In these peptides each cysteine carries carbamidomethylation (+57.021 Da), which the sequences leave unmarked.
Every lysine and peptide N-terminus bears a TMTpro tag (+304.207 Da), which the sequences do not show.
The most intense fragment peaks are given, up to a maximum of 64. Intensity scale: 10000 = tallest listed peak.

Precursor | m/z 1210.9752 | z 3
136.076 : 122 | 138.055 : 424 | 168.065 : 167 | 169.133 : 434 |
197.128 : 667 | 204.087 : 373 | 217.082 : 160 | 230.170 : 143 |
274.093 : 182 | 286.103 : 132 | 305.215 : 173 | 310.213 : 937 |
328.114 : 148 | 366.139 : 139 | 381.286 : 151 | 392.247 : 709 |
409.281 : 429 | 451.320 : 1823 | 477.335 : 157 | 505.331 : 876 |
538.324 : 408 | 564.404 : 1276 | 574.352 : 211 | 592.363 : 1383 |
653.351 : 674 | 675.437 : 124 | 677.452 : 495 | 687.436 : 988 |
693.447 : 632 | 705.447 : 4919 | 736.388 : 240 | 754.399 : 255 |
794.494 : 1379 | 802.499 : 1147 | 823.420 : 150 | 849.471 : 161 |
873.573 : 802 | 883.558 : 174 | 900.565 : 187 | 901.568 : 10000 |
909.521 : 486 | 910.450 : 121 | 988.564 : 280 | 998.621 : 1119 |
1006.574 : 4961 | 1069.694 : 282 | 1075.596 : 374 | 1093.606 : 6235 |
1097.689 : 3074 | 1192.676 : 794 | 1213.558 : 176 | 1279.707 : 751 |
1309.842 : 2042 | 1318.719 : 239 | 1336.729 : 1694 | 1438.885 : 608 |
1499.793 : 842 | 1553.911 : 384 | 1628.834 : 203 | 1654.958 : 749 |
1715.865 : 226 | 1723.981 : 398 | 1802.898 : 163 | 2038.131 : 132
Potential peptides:
1) SISLPVPVLVEDTSSSSEYGSVSPDTELK (0.99)
Modifications: only the fixed ones | Chemical formula: C147[13C]14H262N32[15N]4O57 | Monoisotopic mass: 3629.9061 Da | Mass error: -0.6 ppm | Backbone bonds with an ion: 26 of 28 | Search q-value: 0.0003 | Measured neutral mass: 3629.904 Da
What each peak is:
136.076 : 122 [immonium Y] | 138.055 : 424 [n/a] | 168.065 : 167 [n/a] | 169.133 : 434 [int(PV-CO)] |
197.128 : 667 [int(PV)] | 204.087 : 373 [n/a] | 217.082 : 160 [int(DT)] | 230.170 : 143 [n/a] |
274.093 : 182 [n/a] | 286.103 : 132 [n/a] | 305.215 : 173 [intact tag] | 310.213 : 937 [int(LPV)] |
328.114 : 148 [n/a] | 366.139 : 139 [n/a] | 381.286 : 151 [n/a] | 392.247 : 709 [b(1)] |
409.281 : 429 [int(VPVL)] | 451.320 : 1823 [y(1)] | 477.335 : 157 [a(2)] | 505.331 : 876 [b(2)] |
538.324 : 408 [int(PVLVE)] | 564.404 : 1276 [y(2)] | 574.352 : 211 [b(3)-H2O] | 592.363 : 1383 [b(3)] |
653.351 : 674 [int(PVLVED)] | 675.437 : 124 [y(3)-H2O] | 677.452 : 495 [a(4)] | 687.436 : 988 [b(4)-H2O] |
693.447 : 632 [y(3)] | 705.447 : 4919 [b(4)] | 736.388 : 240 [n/a] | 754.399 : 255 [n/a] |
794.494 : 1379 [y(4)] | 802.499 : 1147 [b(5)] | 823.420 : 150 [n/a] | 849.471 : 161 [n/a] |
873.573 : 802 [a(6)] | 883.558 : 174 [b(6)-H2O] | 900.565 : 187 [n/a] | 901.568 : 10000 [b(6)] |
909.521 : 486 [y(5)] | 910.450 : 121 [n/a] | 988.564 : 280 [y(6)-H2O] | 998.621 : 1119 [b(7)] |
1006.574 : 4961 [y(6)] | 1069.694 : 282 [a(8)] | 1075.596 : 374 [y(7)-H2O] | 1093.606 : 6235 [y(7)] |
1097.689 : 3074 [b(8)] | 1192.676 : 794 [y(8)] | 1213.558 : 176 [n/a] | 1279.707 : 751 [y(9)] |
1309.842 : 2042 [b(10)] | 1318.719 : 239 [y(10)-H2O] | 1336.729 : 1694 [y(10)] | 1438.885 : 608 [b(11)] |
1499.793 : 842 [y(11)] | 1553.911 : 384 [b(12)] | 1628.834 : 203 [y(12)] | 1654.958 : 749 [b(13)] |
1715.865 : 226 [y(13)] | 1723.981 : 398 [b(14)-H2O] | 1802.898 : 163 [y(14)] | 2038.131 : 132 [n/a]

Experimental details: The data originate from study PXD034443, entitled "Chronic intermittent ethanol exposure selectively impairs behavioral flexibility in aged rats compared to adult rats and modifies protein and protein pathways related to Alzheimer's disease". Taxon: Rattus norvegicus. Sample conditions: material: hippocampus; time: aged (70 weeks old at start); tmt mix: ethanol gavage and water gavage rats; fraction: 2. The digest was prepared with trypsin. Instrument used: Q Exactive HF.